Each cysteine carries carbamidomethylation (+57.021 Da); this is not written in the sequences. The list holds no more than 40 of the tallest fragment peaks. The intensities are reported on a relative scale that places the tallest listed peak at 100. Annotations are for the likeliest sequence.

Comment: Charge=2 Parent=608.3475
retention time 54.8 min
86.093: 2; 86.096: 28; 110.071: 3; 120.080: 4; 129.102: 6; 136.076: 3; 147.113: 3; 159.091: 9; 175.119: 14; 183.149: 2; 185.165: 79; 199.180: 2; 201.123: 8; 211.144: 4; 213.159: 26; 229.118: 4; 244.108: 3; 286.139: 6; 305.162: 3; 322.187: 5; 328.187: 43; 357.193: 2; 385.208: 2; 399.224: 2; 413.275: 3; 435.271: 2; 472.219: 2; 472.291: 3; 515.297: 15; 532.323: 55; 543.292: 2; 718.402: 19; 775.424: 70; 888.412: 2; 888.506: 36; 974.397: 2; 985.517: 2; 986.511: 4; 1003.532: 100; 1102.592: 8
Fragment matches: 175.119 is y1 +R, 322.187 is y2 +F, 435.271 is y3 +L, 532.323 is y4 +P, 718.402 is y5 +W, 775.424 is y6 +G, 888.506 is y7 +L, 1003.532 is y8 +D, 1102.592 is y9 +V, 213.159 is b2 +LV, 328.187 is b3 +D, 305.162 is y2-NH3, 515.297 is y4-NH3, 985.517 is y8-H2O, 986.511 is y8-NH3, 543.292 is y9-NH3++, 185.165 is a2, 183.149 is int PL-CO, 201.123 is int DL-CO, 211.144 is int PL, 229.118 is int DL, 244.108 is int GW, 286.139 is int DLG, 357.193 is int LGW, 385.208 is int VDLG, 472.219 is int DLGW, 86.096 is L/I immonium, 120.080 is F immonium, 159.091 is W immonium
Proposed sequence: LVDLGWPLFR
Reliability: confident
Formula: C60H90N14O13; Precursor mass error: -0.6 ppm; Intensity explained: 95%; Bond coverage: 9 of 9; Stretches of unproven order: none

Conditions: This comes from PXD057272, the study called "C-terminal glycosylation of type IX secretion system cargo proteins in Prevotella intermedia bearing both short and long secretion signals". The specimen is from Prevotella intermedia ATCC 25611 = DSM 20706. Sample details: strain: ATCC 25611; medium: brain-heart infusion and tryptic soy broth with hemin, vitamin K and cysteine; time: 24 h growth. Proteolysis was carried out with trypsin. Source instrument: Orbitrap Fusion Lumos.